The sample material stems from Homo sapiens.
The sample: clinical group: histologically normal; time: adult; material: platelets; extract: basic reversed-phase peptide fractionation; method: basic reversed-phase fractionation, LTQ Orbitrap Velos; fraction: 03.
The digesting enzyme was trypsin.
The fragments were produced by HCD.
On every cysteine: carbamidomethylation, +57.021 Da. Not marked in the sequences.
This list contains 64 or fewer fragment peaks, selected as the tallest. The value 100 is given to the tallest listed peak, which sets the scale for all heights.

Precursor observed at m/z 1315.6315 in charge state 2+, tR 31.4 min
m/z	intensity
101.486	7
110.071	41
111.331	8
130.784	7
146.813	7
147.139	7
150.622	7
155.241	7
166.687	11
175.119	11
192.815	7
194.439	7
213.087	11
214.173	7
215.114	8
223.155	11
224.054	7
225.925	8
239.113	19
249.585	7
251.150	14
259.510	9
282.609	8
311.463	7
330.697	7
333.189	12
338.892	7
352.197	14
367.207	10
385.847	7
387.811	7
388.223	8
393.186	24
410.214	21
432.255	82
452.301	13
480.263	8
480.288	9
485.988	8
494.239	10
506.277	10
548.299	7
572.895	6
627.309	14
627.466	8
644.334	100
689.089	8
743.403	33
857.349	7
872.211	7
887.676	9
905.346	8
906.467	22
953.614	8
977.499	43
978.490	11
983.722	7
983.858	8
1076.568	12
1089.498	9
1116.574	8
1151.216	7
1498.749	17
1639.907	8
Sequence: (carb)-KTHIQDNHDGTYTVAYVPDVTGR
Conf.: 0.90
Bonds covered: 10 of 22
Protein: Filamin-A (FLNA, P21333)
Position in protein: 1593-1615
Order not shown by the fragments: K1-H3, I4-D9, G10-T13, P18-D19, T21-G22
Assignments:
ion	m/z
y1	175.119
y3	333.189
y4	432.255
y6	644.334
y7	743.403
y8	906.467
y9	977.499
y10	1076.568
y14	1498.749
b3	410.214
y2-NH3	215.114
y6-NH3	627.309
b3-NH3	393.186
internal PD	213.087
internal HI-CO	223.155
internal TH	239.113
internal HI	251.150
internal THI	352.197
imm. H	110.071